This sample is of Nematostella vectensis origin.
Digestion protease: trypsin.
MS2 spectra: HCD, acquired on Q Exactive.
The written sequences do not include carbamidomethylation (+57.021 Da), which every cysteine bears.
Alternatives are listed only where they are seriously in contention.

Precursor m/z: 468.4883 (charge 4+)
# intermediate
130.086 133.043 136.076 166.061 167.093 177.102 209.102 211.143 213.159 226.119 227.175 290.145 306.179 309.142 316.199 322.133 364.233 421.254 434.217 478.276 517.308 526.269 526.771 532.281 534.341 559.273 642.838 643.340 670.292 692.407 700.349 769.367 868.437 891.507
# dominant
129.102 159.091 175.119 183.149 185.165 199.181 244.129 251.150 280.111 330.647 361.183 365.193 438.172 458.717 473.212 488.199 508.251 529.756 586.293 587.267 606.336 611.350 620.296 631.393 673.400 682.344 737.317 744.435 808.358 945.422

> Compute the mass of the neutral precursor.
A neutral mass of 1869.924 Da follows from (m/z − 1.00728) × 4.

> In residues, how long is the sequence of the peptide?
Residue count: 16.

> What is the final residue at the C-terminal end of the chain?
Arginine [R].

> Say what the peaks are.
{"y1+": 175.119, "b2-H2O+": 226.119, "b2+": 244.129, "y2+": 290.145, "y3+": 361.183, "internal LIH": 364.233, "internal HAND": 438.172, "y8++": 473.212, "b4+": 488.199, "y4+": 508.251, "y9++": 529.756, "a5+": 559.273, "y10++": 586.293, "b5+": 587.267, "y11++": 642.838, "y11++ isotope": 643.340, "b12++": 682.344, "b6+": 700.349, "y6+": 737.317, "y7+": 808.358, "y8+": 945.422}

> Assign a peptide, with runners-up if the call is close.
KDDEVLLIHANDFADR
Conf.: 0.99
Likely co-fragmented peptide: LHNIAGPLCFAGDVVRK, 4+, precursor 467.51. Ions: b2+ 251.150, b3+ 365.193, b4+ 478.276, b6+ 606.336, y6+ 673.400, y7+ 744.435, y8+ 891.507